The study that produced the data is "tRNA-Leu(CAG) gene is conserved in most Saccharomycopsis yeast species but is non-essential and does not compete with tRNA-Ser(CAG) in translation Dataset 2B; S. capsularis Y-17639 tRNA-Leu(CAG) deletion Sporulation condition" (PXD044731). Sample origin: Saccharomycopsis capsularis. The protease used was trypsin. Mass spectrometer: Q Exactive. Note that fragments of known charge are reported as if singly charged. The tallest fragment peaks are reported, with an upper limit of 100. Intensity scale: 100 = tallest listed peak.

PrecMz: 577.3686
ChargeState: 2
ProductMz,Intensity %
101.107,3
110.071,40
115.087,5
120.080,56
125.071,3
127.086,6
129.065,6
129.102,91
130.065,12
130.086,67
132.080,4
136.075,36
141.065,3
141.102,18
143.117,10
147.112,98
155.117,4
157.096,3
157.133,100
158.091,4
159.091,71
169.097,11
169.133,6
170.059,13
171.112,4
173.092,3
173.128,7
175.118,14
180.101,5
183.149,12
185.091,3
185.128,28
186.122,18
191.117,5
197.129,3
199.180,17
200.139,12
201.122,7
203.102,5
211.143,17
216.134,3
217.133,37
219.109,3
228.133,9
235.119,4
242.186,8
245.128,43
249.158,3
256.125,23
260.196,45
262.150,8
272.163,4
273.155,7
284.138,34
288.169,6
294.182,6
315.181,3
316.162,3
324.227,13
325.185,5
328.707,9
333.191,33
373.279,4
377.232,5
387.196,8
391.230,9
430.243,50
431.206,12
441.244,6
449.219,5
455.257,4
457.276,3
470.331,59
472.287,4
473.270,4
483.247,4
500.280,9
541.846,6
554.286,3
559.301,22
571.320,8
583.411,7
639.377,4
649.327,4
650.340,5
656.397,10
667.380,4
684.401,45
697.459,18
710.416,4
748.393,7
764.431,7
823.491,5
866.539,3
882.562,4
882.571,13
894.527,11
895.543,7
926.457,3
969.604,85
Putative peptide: AISK[Carbamidomethyl]NLPLLK
Probability: 90%
Other contenders: none
Monoisotopic mass: 1152.7230 Da
Backbone bonds with an ion: 9 of 9
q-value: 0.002
Protein: 60S ribosomal protein L13 (DASC09_007020, A0AAV5QFH7)
Peak identities:
147.112,y1
260.196,y2
373.279,y3
470.331,y4
583.411,y5
697.459,y6
882.571,y7
969.604,y8
541.846,y9²⁺
185.128,b2
272.163,b3
457.276,b4
571.320,b5
684.401,b6
391.230,b7²⁺
894.527,b8
129.102,y1-H2O
130.086,y1-NH3
242.186,y2-H2O
554.286,b5-NH3
667.380,b6-NH3
764.431,b7-NH3
157.133,a2
866.539,a8
324.227,internal LPL
325.185,internal NLP
387.196,internal SK[Carbamidomethyl]N
500.280,internal ISK[Carbamidomethyl]N
101.107,immonium K